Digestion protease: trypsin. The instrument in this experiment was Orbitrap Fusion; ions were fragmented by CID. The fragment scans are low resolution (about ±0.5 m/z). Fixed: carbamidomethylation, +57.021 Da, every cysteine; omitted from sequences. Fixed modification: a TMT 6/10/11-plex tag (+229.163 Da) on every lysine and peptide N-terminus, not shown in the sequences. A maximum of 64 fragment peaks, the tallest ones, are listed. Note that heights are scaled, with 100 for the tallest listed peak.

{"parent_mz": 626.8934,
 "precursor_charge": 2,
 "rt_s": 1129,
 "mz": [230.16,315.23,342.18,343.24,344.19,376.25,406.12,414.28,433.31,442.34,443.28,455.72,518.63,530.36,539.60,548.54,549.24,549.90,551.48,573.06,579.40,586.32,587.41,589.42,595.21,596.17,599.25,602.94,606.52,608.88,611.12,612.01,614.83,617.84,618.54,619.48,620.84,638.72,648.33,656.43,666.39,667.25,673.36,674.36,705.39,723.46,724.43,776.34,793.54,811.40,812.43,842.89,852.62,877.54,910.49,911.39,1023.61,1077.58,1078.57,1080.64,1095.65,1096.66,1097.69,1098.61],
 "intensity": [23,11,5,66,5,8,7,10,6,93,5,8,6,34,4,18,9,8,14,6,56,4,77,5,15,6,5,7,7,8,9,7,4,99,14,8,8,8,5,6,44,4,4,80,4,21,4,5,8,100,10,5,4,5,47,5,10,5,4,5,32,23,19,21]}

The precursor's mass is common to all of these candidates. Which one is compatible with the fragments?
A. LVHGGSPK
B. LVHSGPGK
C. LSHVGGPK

Option B, LVHSGPGK. How many b and y ions does each candidate match? 11 for A, 15 for B and 10 for C.

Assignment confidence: 0.99
Annotated peaks: a1 315.23 | b1 343.24 | y1 376.25 | a2 414.28 | y2 433.31 | b2 442.34 | b2+i 443.28 | y7²⁺ 455.72 | y3 530.36 | a3 551.48 | b3 579.40 | y4 587.41 | p-H2O²⁺ 617.84 | b4-H2O 648.33 | y5-H2O 656.43 | b4 666.39 | b4+i 667.25 | y5 674.36 | b5-H2O 705.39 | b5 723.46 | b5+i 724.43 | y6-H2O 793.54 | y6 811.40 | y6+i 812.43 | b7 877.54 | y7 910.49 | y7+i 911.39